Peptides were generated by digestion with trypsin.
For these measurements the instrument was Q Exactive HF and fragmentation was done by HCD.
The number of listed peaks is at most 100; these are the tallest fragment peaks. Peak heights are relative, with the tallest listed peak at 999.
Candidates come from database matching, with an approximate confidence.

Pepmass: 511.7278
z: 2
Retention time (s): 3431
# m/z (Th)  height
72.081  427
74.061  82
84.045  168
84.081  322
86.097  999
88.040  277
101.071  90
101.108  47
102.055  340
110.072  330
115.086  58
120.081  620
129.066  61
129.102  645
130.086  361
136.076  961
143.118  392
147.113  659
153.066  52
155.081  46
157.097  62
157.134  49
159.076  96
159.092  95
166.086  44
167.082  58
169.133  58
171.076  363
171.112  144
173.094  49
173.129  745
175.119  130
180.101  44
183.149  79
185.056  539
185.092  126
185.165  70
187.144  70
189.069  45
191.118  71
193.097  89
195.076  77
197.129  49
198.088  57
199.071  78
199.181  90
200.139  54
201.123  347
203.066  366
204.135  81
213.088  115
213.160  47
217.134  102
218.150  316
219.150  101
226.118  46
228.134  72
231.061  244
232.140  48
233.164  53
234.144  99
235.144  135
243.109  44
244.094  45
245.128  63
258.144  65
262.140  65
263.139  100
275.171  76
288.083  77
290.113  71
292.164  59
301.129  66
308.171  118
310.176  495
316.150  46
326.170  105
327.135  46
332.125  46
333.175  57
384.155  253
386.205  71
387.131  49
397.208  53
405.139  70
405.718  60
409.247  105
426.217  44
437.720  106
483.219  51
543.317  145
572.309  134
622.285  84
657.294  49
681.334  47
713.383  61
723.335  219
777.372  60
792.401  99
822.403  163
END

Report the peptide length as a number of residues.
It contains 8 residues.

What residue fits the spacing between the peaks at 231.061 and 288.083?
A residue mass of 57.021, that of glycine (G), matches the observed gap of 57.022.

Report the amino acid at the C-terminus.
Lysine, written K.

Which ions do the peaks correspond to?
y1 +K = 147.113 | y2 +Y = 310.176 | y3 +V = 409.247 | y4 +Y = 572.309 | y6 +GY = 792.401 | b2 +DD = 231.061 | b3 +G = 288.083 | y1-18 = 129.102 | y1-17 = 130.086 | y2-18 = 292.164 | a1 = 88.040 | a2 = 203.066 | internal GYY = 384.155 | immonium V = 72.081 | immonium K-17 = 84.081 | immonium K = 101.108 | immonium Y = 136.076

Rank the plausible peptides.
1. DDGYYVYK: high, 99%

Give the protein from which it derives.
Glucosidase II subunit alpha (aagr-3, Q20239, Caenorhabditis elegans), residues 448 to 455.

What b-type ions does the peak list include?
b2 and b3.